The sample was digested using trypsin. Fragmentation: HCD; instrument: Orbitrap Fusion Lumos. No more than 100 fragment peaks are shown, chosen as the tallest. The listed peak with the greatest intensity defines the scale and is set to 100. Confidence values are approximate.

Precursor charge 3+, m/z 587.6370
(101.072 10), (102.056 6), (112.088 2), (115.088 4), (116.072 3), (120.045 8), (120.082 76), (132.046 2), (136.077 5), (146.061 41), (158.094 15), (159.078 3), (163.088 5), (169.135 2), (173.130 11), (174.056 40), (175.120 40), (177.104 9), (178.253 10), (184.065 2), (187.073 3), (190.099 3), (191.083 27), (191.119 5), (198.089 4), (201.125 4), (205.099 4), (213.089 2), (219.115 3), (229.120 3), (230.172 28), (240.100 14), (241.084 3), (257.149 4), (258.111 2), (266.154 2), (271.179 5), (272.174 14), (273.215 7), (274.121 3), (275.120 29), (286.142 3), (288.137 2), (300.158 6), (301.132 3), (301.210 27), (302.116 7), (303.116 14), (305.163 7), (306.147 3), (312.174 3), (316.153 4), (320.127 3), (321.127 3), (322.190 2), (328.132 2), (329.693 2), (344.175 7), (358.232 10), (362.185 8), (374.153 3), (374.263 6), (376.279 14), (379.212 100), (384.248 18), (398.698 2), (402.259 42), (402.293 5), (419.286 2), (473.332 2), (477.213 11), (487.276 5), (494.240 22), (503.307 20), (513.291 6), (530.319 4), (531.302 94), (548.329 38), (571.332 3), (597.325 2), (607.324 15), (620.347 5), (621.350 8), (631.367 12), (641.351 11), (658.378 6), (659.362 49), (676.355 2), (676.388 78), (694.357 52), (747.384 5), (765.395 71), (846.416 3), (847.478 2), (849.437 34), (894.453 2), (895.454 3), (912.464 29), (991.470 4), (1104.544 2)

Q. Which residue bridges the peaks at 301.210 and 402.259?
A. The residue mass of threonine (T) is 101.048, which matches the gap of 101.049.

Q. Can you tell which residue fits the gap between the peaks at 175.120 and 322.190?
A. Peak-to-peak difference 147.070; matches phenylalanine (F), residue mass 147.068.

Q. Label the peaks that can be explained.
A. Q immonium = 101.072, E immonium = 102.056, R-NH3 immonium = 112.088, F immonium = 120.082, y1-NH3 = 158.094, int(AS) = 159.078, int(SI-CO) = 173.130, y1 = 175.120, int(GF-CO) = 177.104, int(FA-CO) = 191.119, int(SI) = 201.125, int(GF) = 205.099, int(FA) = 219.115, int(ID) = 229.120, whole tag = 230.172, int(EQ-H2O) = 240.100, int(EQ) = 258.111, a1 = 273.215, int(IDG) = 286.142, int(FAS-H2O) = 288.137, b1 = 301.210, y2-NH3 = 305.163, int(FAS) = 306.147, int(SID) = 316.153, int(DGF) = 320.127, y2 = 322.190, y3-NH3 = 362.185, a2 = 374.263, y3 = 379.212, b2-H2O = 384.248, b2 = 402.259, y4-NH3 = 477.213, y4 = 494.240, a3 = 503.307, b3-H2O = 513.291, b3 = 531.302, y5 = 607.324, a4 = 631.367, b4-H2O = 641.351, b4 = 659.362, y6 = 694.357, y7-H2O = 747.384, y7 = 765.395, b5 = 849.437, y8-H2O = 894.453, y8 = 912.464

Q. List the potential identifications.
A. [TMT6plex]-ATEQW[Trp->Kynurenin]FASIDGFR, probability 0.90

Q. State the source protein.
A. Isoleucine--tRNA ligase (ileS, B8FT35), residues 407 to 419.